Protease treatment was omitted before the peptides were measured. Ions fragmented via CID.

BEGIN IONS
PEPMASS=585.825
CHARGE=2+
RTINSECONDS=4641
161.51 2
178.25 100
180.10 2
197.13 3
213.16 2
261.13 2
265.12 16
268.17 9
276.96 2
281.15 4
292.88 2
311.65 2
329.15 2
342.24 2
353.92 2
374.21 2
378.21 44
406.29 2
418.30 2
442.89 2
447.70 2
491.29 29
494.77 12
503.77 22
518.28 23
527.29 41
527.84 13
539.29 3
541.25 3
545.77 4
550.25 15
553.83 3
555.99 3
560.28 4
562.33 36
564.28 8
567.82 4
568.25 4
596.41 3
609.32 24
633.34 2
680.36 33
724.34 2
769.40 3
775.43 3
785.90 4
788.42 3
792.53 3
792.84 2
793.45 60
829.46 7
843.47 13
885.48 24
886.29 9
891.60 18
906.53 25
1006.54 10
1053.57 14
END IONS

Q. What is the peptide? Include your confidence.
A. LTAPPEALLM[Oxidation]V (0.99)

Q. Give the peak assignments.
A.
b2-H2O: 197.13
int LM[Oxidation]: 261.13
y2: 265.12
b3-H2O: 268.17
int LLM[Oxidation]: 374.21
y3: 378.21
y4: 491.29
prec-CH4SO(2+): 553.83
y5: 562.33
b6: 609.32
b7: 680.36
b8-H2O: 775.43
y7: 788.42
b8: 793.45
y8: 885.48
b9: 906.53
b10: 1053.57

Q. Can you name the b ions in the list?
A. b6, b7, b8, b9 and b10.